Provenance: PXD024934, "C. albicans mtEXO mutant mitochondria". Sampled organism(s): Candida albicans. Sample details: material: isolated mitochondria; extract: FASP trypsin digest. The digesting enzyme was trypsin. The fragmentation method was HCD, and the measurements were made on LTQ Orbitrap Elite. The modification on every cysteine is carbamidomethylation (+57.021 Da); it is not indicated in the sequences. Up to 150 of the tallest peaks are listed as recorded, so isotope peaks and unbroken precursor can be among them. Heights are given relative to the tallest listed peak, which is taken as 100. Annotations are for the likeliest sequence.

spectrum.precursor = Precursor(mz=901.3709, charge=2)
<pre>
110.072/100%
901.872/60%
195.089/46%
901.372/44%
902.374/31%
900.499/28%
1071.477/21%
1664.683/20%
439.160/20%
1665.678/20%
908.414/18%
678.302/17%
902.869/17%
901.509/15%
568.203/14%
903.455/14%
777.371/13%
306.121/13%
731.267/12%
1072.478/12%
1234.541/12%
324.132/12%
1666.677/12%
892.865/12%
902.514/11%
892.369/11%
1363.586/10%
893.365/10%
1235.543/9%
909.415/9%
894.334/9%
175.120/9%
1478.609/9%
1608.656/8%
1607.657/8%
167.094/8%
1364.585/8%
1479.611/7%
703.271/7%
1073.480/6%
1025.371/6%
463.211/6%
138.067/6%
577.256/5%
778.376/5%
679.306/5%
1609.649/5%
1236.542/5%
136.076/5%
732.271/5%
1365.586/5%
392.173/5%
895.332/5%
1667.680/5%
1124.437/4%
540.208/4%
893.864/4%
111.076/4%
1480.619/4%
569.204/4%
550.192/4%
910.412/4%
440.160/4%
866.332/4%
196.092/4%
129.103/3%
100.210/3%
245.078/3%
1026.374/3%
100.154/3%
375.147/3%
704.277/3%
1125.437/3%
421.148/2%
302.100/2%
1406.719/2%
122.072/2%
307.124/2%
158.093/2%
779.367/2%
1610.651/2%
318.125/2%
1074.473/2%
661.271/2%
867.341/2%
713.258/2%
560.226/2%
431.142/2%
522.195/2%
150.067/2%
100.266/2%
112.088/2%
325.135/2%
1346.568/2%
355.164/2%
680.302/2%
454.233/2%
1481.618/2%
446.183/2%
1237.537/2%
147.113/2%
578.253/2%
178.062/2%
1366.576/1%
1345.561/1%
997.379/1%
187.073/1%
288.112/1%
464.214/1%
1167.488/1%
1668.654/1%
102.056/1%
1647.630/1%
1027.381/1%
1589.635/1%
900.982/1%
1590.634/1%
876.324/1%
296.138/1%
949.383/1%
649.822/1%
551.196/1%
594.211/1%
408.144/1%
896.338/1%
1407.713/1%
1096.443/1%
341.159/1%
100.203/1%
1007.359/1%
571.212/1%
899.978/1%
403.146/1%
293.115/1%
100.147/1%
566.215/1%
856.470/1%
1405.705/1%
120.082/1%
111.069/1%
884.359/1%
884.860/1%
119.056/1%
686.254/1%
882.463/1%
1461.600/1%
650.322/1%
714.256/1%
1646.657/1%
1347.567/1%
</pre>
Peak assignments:
m/z 175.120: y1 +R
m/z 392.173: y3 +GC
m/z 463.211: y4 +A
m/z 577.256: y5 +N
m/z 678.302: y6 +T
m/z 777.371: y7 +V
m/z 908.414: y8 +M
m/z 1071.477: y9 +Y
m/z 1234.541: y10 +Y
m/z 1363.586: y11 +E
m/z 1478.609: y12 +D
m/z 1607.657: y13 +E
m/z 1664.683: y14 +G
m/z 195.089: b2 +HG
m/z 324.132: b3 +E
m/z 439.160: b4 +D
m/z 568.203: b5 +E
m/z 731.267: b6 +Y
m/z 894.334: b7 +Y
m/z 1025.371: b8 +M
m/z 1124.437: b9 +V
m/z 158.093: y1-NH3
m/z 318.125: y2-NH3
m/z 375.147: y3-NH3
m/z 446.183: y4-NH3
m/z 560.226: y5-NH3
m/z 661.271: y6-NH3
m/z 1346.568: y11-NH3
m/z 1589.635: y13-H2O
m/z 1646.657: y14-H2O
m/z 306.121: b3-H2O
m/z 421.148: b4-H2O
m/z 550.192: b5-H2O
m/z 713.258: b6-H2O
m/z 876.324: b7-H2O
m/z 1007.359: b8-H2O
m/z 167.094: a2
m/z 296.138: a3
m/z 540.208: a5
m/z 703.271: a6
m/z 866.332: a7
m/z 997.379: a8
m/z 1096.443: a9
m/z 892.369: p-H2O++
m/z 901.372: p++
m/z 187.073: GE internal
m/z 245.078: ED internal
m/z 293.115: EY internal
m/z 302.100: GED internal
m/z 408.144: DEY internal
m/z 431.142: GEDE internal
m/z 102.056: Imm-E
m/z 110.072: Imm-H
m/z 112.088: Imm-R-NH3
m/z 136.076: Imm-Y
m/z 111.076: Imm-H isotope
m/z 196.092: b2 isotope
m/z 307.124: b3-H2O isotope
m/z 325.135: b3 isotope
m/z 440.160: b4 isotope
m/z 464.214: y4 isotope
m/z 551.196: b5-H2O isotope
m/z 569.204: b5 isotope
m/z 679.306: y6 isotope
m/z 704.277: a6 isotope
m/z 714.256: b6-H2O isotope
m/z 732.271: b6 isotope
m/z 778.376: y7 isotope
m/z 867.341: a7 isotope
m/z 892.865: p-H2O++ isotope
m/z 893.365: p-H2O++ 2nd isotope
m/z 893.864: p-H2O++ 3rd isotope
m/z 895.332: b7 isotope
m/z 896.338: b7 2nd isotope
m/z 901.872: p++ isotope
m/z 902.374: p++ 2nd isotope
m/z 902.869: p++ 3rd isotope
m/z 909.415: y8 isotope
m/z 910.412: y8 2nd isotope
m/z 1026.374: b8 isotope
m/z 1027.381: b8 2nd isotope
m/z 1072.478: y9 isotope
m/z 1073.480: y9 2nd isotope
m/z 1125.437: b9 isotope
m/z 1235.543: y10 isotope
m/z 1236.542: y10 2nd isotope
m/z 1237.537: y10 3rd isotope
m/z 1347.567: y11-NH3 isotope
m/z 1364.585: y11 isotope
m/z 1365.586: y11 2nd isotope
m/z 1479.611: y12 isotope
m/z 1480.619: y12 2nd isotope
m/z 1481.618: y12 3rd isotope
m/z 1590.634: y13-H2O isotope
m/z 1608.656: y13 isotope
m/z 1609.649: y13 2nd isotope
m/z 1610.651: y13 3rd isotope
m/z 1665.678: y14 isotope
m/z 1666.677: y14 2nd isotope
m/z 1667.680: y14 3rd isotope
Leading candidate: HGEDEYYMVTNAGCR
Confidence: very high
Chemical formula: C74H108N22O27S2
Mass error: +4.3 ppm
Bonds covered: 13 of 14
Protein match: Aminomethyltransferase (GCV1, A0A1D8PPW9)
Measured neutral mass: 1800.727 Da